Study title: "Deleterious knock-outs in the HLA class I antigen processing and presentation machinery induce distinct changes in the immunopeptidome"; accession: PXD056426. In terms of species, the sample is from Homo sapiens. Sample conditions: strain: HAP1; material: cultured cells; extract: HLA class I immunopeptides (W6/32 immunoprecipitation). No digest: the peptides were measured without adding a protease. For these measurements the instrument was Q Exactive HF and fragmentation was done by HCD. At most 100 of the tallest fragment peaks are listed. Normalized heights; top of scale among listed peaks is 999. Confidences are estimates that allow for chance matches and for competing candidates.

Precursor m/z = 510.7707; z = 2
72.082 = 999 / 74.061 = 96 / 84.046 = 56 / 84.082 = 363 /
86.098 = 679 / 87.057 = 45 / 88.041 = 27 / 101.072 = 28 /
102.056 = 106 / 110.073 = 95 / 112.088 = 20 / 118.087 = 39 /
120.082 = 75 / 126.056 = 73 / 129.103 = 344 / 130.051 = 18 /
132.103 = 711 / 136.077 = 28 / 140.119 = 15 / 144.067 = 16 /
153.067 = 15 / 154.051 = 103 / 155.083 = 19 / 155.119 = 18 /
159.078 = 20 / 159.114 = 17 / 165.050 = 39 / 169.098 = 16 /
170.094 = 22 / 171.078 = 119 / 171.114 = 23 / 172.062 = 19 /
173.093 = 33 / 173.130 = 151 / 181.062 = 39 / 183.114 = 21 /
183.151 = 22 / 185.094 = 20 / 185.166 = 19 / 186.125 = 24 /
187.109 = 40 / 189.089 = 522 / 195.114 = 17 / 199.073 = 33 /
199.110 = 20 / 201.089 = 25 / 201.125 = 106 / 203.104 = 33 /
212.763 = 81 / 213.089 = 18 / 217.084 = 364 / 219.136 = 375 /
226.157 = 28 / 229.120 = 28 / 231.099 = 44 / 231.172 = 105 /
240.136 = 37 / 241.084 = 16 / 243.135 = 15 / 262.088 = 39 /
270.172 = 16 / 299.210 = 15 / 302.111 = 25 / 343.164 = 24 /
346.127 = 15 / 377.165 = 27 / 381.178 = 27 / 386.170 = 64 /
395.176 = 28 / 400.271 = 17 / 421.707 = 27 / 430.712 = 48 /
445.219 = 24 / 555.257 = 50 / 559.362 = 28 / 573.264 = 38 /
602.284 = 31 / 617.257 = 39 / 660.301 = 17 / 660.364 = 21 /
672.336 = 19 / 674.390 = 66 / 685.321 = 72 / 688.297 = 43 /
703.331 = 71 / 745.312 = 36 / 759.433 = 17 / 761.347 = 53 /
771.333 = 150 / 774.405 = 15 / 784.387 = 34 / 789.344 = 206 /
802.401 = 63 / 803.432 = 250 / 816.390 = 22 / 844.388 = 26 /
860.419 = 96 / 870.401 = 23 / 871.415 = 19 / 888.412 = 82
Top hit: KEQSETVSL (0.98)
Modified residues: none
Molecular formula: C42H73N11O18
Calculated monoisotopic mass: 1019.5135 Da
Precursor error: +13.1 ppm
Share of listed intensity explained: 46%
Bonds covered: 4 of 8
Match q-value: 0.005
Protein: Rho GTPase-activating protein 21 (ARHGAP21, Q5T5U3)
Neutral mass: 1019.527 Da
Order taken from the database: K1-E5
Peak identities: imm(V) (72.082) | y1 (132.103) | imm(L/I) (86.098) | y2 (219.136) | imm(K-NH3) (84.082) | imm(E) (102.056) | y2-H2O (201.125) | imm(T) (74.061) | b6-H2O (685.321) | b6 (703.331) | b7 (802.401) | imm(E-H2O) (84.046) | b2-H2O (240.136) | b7-H2O (784.387) | b5 (602.284) | imm(Q) (101.072) | b8++ (445.219) | b6-H2O++ (343.164) | a7 (774.405)
Likely co-fragmented peptide: SEEDRATVL [z=2] - b2 (217.084) | y2 (231.172) | b3 (346.127) | y5 (559.362) | b5 (617.257) | y6 (674.390) | b6 (688.297) | b7 (789.344) | y7 (803.432) | b8 (888.412)